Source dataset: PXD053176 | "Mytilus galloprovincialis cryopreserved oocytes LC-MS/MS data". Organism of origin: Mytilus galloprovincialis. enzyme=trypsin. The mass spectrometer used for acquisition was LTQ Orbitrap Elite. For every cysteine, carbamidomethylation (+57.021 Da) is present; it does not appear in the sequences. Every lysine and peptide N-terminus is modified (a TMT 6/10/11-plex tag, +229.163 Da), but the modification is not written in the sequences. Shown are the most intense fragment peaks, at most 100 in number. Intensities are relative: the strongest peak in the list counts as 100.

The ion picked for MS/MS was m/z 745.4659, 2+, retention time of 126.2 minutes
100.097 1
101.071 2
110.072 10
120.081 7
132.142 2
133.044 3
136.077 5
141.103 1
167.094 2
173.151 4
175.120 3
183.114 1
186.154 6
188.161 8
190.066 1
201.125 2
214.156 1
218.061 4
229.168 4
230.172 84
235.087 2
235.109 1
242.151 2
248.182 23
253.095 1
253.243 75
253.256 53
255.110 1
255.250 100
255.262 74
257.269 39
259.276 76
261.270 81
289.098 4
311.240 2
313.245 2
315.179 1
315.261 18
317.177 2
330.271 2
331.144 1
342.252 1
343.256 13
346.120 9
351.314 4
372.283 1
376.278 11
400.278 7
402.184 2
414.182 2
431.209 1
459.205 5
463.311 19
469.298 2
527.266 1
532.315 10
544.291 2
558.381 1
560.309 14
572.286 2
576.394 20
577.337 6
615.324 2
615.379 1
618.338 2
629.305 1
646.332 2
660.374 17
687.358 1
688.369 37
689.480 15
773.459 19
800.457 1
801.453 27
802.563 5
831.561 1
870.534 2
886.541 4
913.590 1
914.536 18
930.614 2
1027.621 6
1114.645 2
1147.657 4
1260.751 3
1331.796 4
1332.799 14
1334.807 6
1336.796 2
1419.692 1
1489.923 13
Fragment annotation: y(1) +K (376.278), y(2) +S (463.311), y(3) +L (576.394), y(4) +I (689.480), y(5) +I (802.563), b(1) +L (343.256), b(2) +G (400.278), b(3) +C (560.309), b(4) +Q (688.369), b(5) +I (801.453), b(6) +I (914.536), b(7) +L (1027.621), b(8) +S (1114.645), y(3)-H2O (558.381), y(6)-NH3 (913.590), a(1) (315.261), a(2) (372.283), a(3) (532.315), a(4) (660.374), a(5) (773.459), a(6) (886.541), parent (1489.923), int(GCQ) (346.120), int(CQI) (402.184), int(GCQI) (459.205), Imm-Q (101.071), Imm-C(cam) (133.044), intact tag (230.172)
Sequences that fit: {"LGCQIILSK": 0.99}
Modified residues: only the fixed ones
Chemical formula: C61[13C]8H122N14[15N]2O17S
Monoisotopic mass: 1488.9104 Da
Mass error: +4.6 ppm
Matched intensity: 36%
Bond coverage: 8 of 8
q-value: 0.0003
Stretches of unproven order: none